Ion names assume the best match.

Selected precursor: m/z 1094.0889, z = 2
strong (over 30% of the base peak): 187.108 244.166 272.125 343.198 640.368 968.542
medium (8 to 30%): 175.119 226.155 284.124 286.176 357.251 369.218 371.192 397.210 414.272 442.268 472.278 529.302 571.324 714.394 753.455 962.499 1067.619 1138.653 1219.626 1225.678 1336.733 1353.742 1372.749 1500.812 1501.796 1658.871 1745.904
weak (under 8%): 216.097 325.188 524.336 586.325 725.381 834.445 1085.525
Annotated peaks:
244.17: y2
357.25: y3
472.28: y4
640.37: y6
753.46: y7
968.54: y9
1067.62: y10
1138.65: y11
1225.68: y12
1353.74: y13
1500.81: y14
1658.87: y16
1745.90: y17
286.18: b2
343.20: b3
442.27: b4
529.30: b5
586.33: b6
834.45: b8
962.50: b9
1219.63: b12
226.16: y2-H2O
1336.73: y13-NH3
325.19: b3-H2O
414.27: a4
187.11: internal VS
216.10: internal QS
284.12: internal PAD
397.21: internal LPAD
Peptide call: VK[Carboxymethyl]GVSGTFQSAVSQLPADLPK
Est. probability: 70%
Other possibilities: something unlisted (30%)
Precursor neutral mass: 2186.163 Da

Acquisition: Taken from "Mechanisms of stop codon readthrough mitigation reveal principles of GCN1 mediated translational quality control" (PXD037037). Organisms in this study: Caenorhabditis elegans and Homo sapiens. Protease: trypsin. Instrument and fragmentation method: Q Exactive HF, HCD.